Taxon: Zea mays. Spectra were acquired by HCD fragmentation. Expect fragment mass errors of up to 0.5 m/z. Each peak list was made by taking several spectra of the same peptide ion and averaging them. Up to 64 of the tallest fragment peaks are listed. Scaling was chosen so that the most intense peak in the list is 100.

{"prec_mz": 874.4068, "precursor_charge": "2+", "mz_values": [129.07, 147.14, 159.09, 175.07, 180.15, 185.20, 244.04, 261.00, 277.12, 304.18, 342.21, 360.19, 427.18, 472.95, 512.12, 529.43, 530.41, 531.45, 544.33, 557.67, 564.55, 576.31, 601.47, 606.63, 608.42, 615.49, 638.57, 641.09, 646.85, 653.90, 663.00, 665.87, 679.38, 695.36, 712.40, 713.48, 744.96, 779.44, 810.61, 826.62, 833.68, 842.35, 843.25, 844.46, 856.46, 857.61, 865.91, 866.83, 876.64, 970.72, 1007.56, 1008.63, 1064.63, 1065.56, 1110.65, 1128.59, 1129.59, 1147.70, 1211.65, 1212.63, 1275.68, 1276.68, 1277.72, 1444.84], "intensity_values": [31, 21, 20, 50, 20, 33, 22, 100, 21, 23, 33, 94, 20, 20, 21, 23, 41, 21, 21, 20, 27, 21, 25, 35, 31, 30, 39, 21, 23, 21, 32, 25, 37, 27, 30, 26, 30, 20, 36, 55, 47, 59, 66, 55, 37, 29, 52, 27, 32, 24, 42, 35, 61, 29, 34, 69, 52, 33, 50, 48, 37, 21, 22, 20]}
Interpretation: EMVIM[Oxidation]GTQYAGEM[Oxidation]KK [near certain, 99%]
Intensity explained: 29%
Cleavages seen: 9 of 14
Taxon: Zea mays
Order not fixed by the main ion series: E1-M2, G6-T7, G11-K14
Fragment matches: y1-H2O at 129.07, y1 at 147.14, b2 at 261.00, b3-H2O at 342.21, b3 at 360.19, y5 at 608.42, y11(2+) at 638.57, y6 at 679.38, y7 at 842.35, y8 at 970.72, y10 at 1128.59, y10 isotope at 1129.59, y11 at 1275.68, y11 isotope at 1276.68